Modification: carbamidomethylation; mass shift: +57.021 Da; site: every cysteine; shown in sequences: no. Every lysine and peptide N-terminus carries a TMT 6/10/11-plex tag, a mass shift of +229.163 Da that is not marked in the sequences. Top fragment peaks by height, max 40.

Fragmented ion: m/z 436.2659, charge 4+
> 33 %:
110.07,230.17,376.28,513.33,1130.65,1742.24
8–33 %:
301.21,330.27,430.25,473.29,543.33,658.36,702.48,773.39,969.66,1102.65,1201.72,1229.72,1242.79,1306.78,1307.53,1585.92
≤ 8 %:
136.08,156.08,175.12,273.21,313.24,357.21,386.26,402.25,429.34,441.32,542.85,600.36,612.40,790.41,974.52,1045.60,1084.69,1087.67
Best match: EALAEKEHK, good, 95%
Mods: only the fixed ones | Formula: C69[13C]12H135N16[15N]3O22 | Explained intensity: 55% | Bond coverage: 4 of 8 | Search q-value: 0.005 | From protein: Regulation of nuclear pre-mRNA domain-containing protein 1A (RPRD1A, Q96P16) | Organism: Homo sapiens | Precursor neutral mass: 1741.034 Da
Annotated peaks:
| m/z | ion |
|---|---|
| 230.17 | whole tag |
| 513.33 | y2 |
| 376.28 | y1 |
| 110.07 | H immonium |
| 430.25 | b2 |
| 1201.72 | a7 |
| 1229.72 | b7 |
| 543.33 | b3 |
| 402.25 | a2 |
| 600.36 | y6^2 |

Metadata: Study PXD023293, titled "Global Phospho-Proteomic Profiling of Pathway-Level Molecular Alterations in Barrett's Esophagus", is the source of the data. The biological material was derived from Homo sapiens. Digestion enzyme: trypsin. The instrument used was Q Exactive HF-X. Charge deconvolution was applied to those fragments whose charge was readable.